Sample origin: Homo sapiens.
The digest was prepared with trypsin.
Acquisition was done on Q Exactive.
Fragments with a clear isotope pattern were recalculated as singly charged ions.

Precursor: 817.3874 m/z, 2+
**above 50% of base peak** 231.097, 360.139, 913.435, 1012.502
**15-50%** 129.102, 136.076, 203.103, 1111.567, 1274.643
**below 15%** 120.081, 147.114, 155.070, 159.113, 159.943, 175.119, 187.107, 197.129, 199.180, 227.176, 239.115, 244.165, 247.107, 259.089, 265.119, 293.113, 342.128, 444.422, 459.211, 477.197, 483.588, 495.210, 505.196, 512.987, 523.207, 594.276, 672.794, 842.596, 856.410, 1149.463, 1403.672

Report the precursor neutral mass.
1632.760 Da, from (m/z − 1.00728) × 2.

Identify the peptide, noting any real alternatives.
TEEYVVGNFC(+57.02)FLR
How sure: 99%

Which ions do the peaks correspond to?
175.119 = y1; 856.410 = y6; 913.435 = y7; 1012.502 = y8; 1111.567 = y9; 1274.643 = y10; 1403.672 = y11; 231.097 = b2; 360.139 = b3; 523.207 = b4; 342.128 = b3-H2O; 505.196 = b4-H2O; 203.103 = a2; 495.210 = a4; 265.119 = internal-EY-CO; 293.113 = internal-EY; 120.081 = immonium F; 136.076 = immonium Y

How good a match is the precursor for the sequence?
The theoretical m/z is 817.3876, which gives an error of -0.2 ppm.

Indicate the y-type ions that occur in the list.
y1, y6, y7, y8, y9, y10 and y11.

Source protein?
Protocadherin Fat 2 (FAT2, Q9NYQ8), residues 84 to 96.